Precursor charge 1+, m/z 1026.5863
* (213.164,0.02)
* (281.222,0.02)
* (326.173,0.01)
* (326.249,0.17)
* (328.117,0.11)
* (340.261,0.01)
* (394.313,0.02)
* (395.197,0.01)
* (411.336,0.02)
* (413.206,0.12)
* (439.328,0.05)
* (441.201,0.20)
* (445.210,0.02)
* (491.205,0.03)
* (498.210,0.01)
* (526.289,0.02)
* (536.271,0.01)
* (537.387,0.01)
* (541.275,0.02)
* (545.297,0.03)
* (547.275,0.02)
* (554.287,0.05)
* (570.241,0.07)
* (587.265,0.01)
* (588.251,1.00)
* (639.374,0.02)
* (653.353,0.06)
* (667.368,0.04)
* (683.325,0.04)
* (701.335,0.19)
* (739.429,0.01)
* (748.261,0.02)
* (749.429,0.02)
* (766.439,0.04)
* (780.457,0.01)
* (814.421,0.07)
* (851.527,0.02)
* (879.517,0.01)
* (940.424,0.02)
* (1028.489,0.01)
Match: VILLPDDIE (confident, 99%)
Modified residues: none
Formula: C47H79N9O16
Calculated mass: 1025.5645 Da
Precursor error: +14.2 ppm
Matched intensity: 78%
Backbone bonds with an ion: 6 of 8
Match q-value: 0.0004
From protein: Leukocyte elastase inhibitor (SERPINB1, P30740)
Protein's organism: Homo sapiens
Precursor neutral mass: 1025.579 Da
Ion assignments:
213.164 b2
326.173 int LPD
326.249 b3
328.117 int PDD
340.261 int ILL
411.336 a4
439.328 b4
441.201 int LPDD
491.205 y4
570.241 y5-18
588.251 y5
683.325 y6-18
701.335 y6
766.439 b7
814.421 y7
851.527 a8
879.517 b8

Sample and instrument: The sample was prepared from Homo sapiens. Islets lysed by bead beating in IGEPAL buffer; HLA-I complexes immunoprecipitated with W6/32 beads, peptides acid-eluted, 5 kDa filtered, C18 cleaned; nanoElute Aurora C18 60 min gradient on timsTOF SCP, DDA-PASEF. Proteolytic digestion was not part of the sample preparation. The measurements were made on timsTOF SCP.